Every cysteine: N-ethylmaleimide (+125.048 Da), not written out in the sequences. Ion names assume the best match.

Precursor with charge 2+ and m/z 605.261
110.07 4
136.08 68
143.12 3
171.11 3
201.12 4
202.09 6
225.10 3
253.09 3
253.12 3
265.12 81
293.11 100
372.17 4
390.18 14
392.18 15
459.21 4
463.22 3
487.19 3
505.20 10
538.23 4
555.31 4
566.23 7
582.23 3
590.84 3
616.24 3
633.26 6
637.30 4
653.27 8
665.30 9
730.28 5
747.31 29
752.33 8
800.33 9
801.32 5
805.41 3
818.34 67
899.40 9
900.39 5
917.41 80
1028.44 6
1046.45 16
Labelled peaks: 253.12 y2 | 390.18 y3 | 505.20 y4 | 633.26 y5 | 747.31 y6 | 818.34 y7 | 917.41 y8 | 459.21 y8^2+ | 1046.45 y9 | 293.11 b2 | 392.18 b3 | 463.22 b4 | 372.17 y3-H2O | 487.19 y4-H2O | 616.24 y5-NH3 | 730.28 y6-NH3 | 800.33 y7-H2O | 801.32 y7-NH3 | 899.40 y8-H2O | 900.39 y8-NH3 | 1028.44 y9-H2O | 265.12 a2 | 143.12 internal VA-CO | 171.11 internal VA | 225.10 internal HS | 253.09 internal DH | 110.07 imm. H | 136.08 imm. Y
Match: YEVANQDHSF
ID confidence: secure
Other possibilities: none found
Molecular formula: C53H72N14O19
Theoretical neutral mass: 1208.5098 Da
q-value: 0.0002
Measured neutral mass: 1208.507 Da
Specificity: one end was not made by the enzyme

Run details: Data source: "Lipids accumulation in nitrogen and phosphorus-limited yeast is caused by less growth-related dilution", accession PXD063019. Organisms in this study: Yarrowia lipolytica and Rhodotorula toruloides. The sample: strain: IFO0880; material: cells; method: label-free data-dependent acquisition, Orbitrap Fusion Lumos. Proteolysis was carried out with trypsin. Fragmentation mode: HCD.